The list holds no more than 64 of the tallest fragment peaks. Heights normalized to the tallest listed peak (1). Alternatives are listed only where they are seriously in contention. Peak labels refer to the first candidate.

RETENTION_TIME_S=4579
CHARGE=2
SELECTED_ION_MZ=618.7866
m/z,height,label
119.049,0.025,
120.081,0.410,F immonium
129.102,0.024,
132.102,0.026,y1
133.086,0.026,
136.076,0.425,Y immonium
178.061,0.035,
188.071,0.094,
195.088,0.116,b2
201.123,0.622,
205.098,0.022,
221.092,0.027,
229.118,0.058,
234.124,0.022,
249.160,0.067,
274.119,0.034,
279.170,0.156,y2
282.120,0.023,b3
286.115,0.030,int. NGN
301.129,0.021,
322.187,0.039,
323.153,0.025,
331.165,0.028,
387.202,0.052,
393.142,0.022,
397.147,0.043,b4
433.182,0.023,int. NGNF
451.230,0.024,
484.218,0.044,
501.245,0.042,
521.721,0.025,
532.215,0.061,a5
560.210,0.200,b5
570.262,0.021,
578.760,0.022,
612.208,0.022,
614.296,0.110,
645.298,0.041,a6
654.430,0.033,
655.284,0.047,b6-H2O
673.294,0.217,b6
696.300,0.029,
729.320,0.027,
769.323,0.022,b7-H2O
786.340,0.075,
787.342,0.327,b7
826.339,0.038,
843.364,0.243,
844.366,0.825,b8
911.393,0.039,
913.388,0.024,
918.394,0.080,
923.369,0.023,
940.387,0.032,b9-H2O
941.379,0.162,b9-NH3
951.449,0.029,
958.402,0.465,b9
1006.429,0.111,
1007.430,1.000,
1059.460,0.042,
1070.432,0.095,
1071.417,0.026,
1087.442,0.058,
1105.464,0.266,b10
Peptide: GHSDYINGNFI, almost certain
PTMs: none | Elemental formula: C55H77N15O18 | Monoisotopic mass: 1235.5571 Da | Error: +1.2 ppm | Intensity explained: 53% | Backbone bonds with an ion: 9 of 10 | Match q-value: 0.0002 | From protein: Tyrosine-protein phosphatase non-receptor type 18 (PTPN18, Q99952) | Position in protein: 82-92 | Neutral mass: 1235.559 Da
Another precursor seems to contribute: DIYGGDYERF, charge 2, m/z 617.77; its peaks: b2 229.118, y2 322.187, y3 451.230, y4 614.296, y5 729.320, y6 786.340, y7 843.364, y8 1006.429

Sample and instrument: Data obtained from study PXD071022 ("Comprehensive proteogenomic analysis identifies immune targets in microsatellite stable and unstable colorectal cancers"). The biological material was derived from Homo sapiens. Experimental condition: material: primary tumor tissue (colon); clinical group: colorectal adenocarcinoma; extract: HLA class I peptides (W6/32 immunoprecipitation). Enzyme: none (no digestion step). Instrument: Orbitrap Ascend.